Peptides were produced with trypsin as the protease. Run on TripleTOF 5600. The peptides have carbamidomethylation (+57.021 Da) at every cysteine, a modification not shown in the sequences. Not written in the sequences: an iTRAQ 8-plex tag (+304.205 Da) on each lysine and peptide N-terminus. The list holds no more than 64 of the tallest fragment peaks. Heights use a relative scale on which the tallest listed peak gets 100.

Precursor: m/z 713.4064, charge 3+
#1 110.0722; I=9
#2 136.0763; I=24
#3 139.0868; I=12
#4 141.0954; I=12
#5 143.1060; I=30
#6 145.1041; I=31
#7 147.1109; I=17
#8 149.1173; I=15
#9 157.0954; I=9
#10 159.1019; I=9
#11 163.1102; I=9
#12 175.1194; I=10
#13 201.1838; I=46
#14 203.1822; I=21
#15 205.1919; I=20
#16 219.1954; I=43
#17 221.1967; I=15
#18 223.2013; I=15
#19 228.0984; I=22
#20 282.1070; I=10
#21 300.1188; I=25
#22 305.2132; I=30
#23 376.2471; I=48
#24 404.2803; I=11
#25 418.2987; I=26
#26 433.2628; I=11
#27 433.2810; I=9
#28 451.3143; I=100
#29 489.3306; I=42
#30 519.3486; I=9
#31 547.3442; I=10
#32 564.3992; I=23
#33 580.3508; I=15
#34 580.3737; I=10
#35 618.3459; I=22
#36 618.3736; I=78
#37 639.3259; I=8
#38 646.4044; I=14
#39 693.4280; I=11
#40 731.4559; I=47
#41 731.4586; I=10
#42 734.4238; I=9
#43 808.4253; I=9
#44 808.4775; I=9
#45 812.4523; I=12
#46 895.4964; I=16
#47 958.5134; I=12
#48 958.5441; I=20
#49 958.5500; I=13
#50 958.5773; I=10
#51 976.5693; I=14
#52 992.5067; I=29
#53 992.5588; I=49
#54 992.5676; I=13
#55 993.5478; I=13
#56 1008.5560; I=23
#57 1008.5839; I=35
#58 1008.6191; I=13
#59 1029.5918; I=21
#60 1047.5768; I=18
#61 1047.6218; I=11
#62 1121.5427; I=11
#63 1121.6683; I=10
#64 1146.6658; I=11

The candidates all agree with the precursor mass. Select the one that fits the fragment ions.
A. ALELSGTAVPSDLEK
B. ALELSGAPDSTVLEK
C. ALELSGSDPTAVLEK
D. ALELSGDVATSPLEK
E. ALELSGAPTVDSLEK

ALELSGTAVPSDLEK, labeled A.

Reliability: high
Labelled peaks: internal-PSD-18 = 282.11, internal-PSD = 300.12, cleaved tag = 305.21, b(1) = 376.25, y(1) = 451.31, b(2) = 489.33, y(2) = 580.35, b(3) = 618.37, b(4) = 731.46, y(4) = 808.48, y(5) = 895.50, b(7)-18 = 958.55, b(7) = 976.57, y(6) = 992.56, b(8)-18 = 1029.59, b(9) = 1146.67